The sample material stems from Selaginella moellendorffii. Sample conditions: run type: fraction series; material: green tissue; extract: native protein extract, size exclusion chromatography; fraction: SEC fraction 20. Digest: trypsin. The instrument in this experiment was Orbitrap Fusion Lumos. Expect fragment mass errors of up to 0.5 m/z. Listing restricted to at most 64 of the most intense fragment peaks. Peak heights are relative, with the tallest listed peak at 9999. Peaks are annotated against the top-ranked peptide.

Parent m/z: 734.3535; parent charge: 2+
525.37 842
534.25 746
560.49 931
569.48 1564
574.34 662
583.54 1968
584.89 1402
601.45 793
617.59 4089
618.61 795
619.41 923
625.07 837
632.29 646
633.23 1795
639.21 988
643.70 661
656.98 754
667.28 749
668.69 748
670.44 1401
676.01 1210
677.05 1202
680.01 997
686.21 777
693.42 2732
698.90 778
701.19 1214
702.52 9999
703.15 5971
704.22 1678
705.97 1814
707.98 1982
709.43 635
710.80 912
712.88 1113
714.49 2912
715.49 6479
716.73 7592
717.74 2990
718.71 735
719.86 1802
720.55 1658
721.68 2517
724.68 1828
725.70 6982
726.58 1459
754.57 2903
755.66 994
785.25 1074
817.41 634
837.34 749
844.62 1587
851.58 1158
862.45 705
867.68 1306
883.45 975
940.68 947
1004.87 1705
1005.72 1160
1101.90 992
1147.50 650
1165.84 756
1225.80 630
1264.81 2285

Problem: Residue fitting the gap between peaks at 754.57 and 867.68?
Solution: Here the gap is 113.11, a match for leucine or isoleucine (L/I) with its residue mass of 113.08.

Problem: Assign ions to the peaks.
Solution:
- 560.49: y6
- 617.59: y7 +G
- 754.57: y8 +H
- 867.68: y9 +I
- 1004.87: y10 +H
- 601.45: b6
- 714.49: b7 +I
- 851.58: b8 +H
- 1165.84: b12
- 1264.81: b13 +V
- 725.70: parent-H2O 2+
- 618.61: y7 iso1
- 755.66: y8 iso1
- 1005.72: y10 iso1

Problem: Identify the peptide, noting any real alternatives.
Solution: M(+15.99)SGGDHIHGGTVVGK 99%

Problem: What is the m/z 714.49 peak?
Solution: It is b7 at m/z 714.49: the first 7 residues (MSGGDHI), charge 1+.

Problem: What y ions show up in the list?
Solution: y6, y7, y8, y9 and y10.

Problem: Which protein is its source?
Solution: Ribulose bisphosphate carboxylase large chain (rbcL, F4YZH5), residues 320 to 334 (shared; other genes: 1).